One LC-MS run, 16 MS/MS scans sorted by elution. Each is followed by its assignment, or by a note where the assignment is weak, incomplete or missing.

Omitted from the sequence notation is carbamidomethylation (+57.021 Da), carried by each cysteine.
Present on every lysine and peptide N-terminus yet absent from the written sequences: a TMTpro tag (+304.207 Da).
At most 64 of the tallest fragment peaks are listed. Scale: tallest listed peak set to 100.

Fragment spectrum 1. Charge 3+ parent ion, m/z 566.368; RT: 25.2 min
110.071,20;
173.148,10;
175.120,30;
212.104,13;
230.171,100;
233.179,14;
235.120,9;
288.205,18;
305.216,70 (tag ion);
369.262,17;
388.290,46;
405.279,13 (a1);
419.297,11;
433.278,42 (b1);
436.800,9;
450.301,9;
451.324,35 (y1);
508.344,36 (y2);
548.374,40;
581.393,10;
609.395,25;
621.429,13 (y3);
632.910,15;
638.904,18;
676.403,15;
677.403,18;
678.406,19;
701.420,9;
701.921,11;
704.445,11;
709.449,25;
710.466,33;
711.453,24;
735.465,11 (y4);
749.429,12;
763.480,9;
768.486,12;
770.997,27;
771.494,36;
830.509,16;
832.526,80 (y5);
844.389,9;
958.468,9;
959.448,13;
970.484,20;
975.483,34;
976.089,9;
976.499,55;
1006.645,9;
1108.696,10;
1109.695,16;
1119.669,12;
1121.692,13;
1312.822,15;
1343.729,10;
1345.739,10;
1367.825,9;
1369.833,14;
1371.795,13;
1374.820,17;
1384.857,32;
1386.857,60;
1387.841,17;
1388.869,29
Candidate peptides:
1. QKPNLGK: 95%
PTMs: only the fixed ones | Bond coverage: 6 of 6 | Taxon: Mus musculus

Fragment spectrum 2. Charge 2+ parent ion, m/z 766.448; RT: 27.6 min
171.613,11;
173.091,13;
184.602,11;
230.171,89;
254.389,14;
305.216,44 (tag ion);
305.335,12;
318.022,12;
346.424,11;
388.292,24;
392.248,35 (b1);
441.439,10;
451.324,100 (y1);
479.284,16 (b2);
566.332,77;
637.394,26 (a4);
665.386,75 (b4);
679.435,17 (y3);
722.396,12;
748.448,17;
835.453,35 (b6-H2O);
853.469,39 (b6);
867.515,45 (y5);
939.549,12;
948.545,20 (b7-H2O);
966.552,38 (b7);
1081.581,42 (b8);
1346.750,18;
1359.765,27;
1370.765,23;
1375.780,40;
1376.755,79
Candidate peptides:
1. SSSVTSIDK: 85%
PTMs: only the fixed ones | Bond coverage: 6 of 8 | Taxon: Mus musculus

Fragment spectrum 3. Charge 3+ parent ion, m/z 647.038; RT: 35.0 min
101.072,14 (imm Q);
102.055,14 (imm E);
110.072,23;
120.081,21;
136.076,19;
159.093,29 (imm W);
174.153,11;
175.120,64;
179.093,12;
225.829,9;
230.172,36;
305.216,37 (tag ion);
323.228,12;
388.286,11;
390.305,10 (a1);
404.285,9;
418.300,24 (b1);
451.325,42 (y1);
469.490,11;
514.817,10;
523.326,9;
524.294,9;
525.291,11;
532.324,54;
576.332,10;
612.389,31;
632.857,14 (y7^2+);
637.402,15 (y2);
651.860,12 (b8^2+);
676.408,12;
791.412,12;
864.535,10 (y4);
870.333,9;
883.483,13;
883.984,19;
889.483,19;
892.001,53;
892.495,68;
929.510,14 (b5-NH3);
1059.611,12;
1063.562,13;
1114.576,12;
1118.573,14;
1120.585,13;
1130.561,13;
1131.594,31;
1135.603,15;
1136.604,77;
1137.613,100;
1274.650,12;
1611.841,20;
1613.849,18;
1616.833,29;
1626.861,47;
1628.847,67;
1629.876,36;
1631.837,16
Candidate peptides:
1. IQERDELNWK: 75%

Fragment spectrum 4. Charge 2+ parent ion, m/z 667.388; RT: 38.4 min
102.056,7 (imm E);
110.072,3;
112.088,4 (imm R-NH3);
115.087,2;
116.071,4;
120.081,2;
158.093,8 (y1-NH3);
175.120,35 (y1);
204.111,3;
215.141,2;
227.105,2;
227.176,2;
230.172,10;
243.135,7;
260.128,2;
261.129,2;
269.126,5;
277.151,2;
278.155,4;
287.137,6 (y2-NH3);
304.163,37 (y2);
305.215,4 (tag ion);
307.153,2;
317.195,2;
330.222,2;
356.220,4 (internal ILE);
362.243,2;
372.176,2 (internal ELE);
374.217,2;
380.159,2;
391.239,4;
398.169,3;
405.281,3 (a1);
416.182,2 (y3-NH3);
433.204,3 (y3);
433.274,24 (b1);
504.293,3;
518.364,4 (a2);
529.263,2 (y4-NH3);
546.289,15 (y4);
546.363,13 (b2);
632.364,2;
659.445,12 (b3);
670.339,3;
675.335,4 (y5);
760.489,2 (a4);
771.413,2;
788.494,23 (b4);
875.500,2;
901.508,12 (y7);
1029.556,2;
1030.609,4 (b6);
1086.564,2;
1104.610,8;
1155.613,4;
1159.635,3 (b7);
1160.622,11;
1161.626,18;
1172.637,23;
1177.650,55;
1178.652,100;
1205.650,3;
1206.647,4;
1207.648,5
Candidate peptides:
1. QILELEER: 95%
PTMs: only the fixed ones | Bond coverage: 7 of 7 | Taxon: Mus musculus

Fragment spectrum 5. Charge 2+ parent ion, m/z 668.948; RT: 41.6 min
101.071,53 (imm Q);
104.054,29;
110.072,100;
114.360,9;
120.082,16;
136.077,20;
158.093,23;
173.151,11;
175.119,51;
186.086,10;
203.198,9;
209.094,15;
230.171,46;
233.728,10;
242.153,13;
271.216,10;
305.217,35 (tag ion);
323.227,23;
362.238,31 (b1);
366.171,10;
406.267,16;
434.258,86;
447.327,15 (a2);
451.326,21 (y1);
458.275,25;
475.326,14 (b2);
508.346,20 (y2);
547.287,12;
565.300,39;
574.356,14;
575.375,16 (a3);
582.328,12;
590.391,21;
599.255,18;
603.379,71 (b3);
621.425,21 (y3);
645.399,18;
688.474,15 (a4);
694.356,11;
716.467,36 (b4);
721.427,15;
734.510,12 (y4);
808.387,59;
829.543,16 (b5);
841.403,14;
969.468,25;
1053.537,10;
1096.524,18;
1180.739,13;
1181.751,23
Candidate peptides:
1. GLQILGK: 80%

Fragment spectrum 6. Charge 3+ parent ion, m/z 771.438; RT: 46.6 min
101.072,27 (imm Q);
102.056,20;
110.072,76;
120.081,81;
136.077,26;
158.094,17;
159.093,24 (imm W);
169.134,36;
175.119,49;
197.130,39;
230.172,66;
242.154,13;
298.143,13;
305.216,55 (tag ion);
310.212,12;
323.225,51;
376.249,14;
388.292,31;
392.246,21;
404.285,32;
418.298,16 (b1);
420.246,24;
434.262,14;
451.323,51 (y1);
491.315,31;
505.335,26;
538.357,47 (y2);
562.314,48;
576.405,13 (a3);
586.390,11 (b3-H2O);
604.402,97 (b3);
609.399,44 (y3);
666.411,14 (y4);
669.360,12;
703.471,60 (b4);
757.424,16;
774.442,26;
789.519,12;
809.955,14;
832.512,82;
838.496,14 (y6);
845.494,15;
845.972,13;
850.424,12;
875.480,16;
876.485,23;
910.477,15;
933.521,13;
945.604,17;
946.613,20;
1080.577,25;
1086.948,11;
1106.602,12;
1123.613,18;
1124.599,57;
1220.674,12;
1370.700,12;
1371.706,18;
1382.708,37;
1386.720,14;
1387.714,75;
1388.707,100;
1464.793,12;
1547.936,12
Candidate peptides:
1. LVSVWQLCPSTAGASK: 90%
PTMs: only the fixed ones | Bond coverage: 8 of 15 | Taxon: Mus musculus

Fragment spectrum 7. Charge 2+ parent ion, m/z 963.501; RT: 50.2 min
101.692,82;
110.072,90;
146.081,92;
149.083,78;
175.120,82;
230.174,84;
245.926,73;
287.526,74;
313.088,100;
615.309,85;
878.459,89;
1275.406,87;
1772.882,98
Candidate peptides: unknown

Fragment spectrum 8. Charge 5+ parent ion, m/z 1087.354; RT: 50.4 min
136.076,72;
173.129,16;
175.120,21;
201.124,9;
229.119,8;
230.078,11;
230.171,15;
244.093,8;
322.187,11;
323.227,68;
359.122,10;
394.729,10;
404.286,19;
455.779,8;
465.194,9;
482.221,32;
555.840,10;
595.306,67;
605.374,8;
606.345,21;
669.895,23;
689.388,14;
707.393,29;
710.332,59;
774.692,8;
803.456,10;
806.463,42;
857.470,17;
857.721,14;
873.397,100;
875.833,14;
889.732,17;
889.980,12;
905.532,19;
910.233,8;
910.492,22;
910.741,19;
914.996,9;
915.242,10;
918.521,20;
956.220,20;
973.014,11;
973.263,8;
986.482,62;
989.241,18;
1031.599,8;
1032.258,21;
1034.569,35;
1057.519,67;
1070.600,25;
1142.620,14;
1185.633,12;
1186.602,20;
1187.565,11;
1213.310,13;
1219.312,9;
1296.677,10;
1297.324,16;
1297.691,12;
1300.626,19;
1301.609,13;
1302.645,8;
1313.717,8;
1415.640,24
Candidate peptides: unknown

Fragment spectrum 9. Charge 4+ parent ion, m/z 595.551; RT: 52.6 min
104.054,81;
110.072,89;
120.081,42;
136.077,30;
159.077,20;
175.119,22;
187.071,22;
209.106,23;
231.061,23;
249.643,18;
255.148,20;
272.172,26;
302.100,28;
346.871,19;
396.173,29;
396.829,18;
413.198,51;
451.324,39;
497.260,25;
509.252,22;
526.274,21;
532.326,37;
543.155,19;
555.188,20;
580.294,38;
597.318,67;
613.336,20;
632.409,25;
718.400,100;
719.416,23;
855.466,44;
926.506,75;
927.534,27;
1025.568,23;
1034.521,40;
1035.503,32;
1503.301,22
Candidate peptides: unidentified

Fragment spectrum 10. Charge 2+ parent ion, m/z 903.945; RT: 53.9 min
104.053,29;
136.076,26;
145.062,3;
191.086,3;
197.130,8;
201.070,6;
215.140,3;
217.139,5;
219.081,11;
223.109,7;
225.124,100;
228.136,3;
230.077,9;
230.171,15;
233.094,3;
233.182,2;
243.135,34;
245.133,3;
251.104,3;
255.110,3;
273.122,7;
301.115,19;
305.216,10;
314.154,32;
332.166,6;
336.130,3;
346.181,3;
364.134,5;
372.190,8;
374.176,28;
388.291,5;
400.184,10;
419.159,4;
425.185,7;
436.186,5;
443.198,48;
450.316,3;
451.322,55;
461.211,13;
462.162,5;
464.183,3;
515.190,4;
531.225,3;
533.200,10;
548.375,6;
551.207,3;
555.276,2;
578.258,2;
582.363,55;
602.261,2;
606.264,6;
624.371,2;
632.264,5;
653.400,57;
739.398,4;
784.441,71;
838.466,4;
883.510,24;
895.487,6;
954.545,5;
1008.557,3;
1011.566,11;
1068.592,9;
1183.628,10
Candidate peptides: not identified

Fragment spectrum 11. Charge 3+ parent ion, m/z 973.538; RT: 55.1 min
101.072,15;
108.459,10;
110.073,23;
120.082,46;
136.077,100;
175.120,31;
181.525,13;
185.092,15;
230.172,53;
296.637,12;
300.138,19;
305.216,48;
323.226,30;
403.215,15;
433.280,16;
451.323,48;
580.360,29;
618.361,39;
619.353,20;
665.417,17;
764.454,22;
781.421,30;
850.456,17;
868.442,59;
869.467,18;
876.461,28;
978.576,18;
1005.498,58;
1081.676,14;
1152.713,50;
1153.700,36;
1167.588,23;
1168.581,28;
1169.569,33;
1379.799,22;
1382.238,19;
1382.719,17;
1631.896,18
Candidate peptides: unidentified

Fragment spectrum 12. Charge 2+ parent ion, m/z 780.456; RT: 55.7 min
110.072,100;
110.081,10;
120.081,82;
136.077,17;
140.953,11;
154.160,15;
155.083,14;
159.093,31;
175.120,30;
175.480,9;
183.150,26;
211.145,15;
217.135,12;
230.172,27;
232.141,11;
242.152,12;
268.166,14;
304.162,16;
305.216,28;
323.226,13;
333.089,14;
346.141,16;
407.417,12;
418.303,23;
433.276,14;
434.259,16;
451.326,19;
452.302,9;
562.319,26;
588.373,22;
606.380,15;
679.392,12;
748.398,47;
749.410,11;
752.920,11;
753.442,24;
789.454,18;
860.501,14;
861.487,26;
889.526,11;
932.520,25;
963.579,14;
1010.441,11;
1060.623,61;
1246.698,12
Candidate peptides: unidentified

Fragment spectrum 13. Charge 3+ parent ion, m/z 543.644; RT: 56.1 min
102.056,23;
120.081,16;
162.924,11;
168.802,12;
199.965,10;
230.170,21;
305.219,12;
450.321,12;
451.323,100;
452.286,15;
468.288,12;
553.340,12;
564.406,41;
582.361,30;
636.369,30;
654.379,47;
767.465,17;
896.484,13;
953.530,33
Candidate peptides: no peptide assigned

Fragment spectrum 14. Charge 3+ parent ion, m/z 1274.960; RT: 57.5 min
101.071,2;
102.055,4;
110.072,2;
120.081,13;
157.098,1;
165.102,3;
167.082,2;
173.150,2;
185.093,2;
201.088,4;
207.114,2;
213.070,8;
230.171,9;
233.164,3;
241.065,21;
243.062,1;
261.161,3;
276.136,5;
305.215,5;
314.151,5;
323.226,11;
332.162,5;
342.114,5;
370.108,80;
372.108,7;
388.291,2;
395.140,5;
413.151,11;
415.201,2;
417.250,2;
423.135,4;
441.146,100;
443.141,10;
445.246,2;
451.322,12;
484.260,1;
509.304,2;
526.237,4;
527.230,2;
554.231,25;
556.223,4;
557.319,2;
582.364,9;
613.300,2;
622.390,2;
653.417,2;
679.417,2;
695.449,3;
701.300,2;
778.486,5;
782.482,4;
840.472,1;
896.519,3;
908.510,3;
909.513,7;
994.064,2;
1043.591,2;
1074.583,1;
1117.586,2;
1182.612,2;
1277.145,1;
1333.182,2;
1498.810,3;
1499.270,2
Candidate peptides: no confident match

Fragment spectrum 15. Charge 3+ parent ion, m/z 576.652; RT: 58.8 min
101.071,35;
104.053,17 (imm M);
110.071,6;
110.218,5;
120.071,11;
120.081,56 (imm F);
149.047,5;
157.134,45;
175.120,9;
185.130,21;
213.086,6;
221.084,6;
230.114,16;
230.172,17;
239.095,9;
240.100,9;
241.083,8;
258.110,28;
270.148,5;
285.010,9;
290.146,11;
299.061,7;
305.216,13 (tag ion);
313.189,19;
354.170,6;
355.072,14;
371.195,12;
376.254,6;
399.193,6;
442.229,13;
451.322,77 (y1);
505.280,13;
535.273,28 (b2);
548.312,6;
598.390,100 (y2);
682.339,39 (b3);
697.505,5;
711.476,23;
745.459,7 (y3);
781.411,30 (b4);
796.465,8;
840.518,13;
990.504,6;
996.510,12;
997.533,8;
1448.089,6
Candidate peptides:
1. DDFVMAFFK: 90%
PTMs: only the fixed ones | Bond coverage: 6 of 8 | Taxon: Mus musculus

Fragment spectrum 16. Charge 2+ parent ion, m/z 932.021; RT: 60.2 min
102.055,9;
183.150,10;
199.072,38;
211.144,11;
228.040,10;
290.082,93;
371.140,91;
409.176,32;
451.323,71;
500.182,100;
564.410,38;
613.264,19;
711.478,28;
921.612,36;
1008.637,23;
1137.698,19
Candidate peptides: unknown

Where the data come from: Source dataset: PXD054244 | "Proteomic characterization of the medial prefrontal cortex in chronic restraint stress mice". Source species: Mus musculus. Medial prefrontal cortex lysed in SDS buffer with protease inhibitors, reduced with DTT, alkylated with iodoacetamide, acetone precipitated, digested, TMT labelled; LC-MS/MS on Orbitrap Fusion Lumos. Recorded for this sample: material: medial prefrontal cortex. Proteins were proteolysed with trypsin. Data were collected on Orbitrap Fusion Lumos.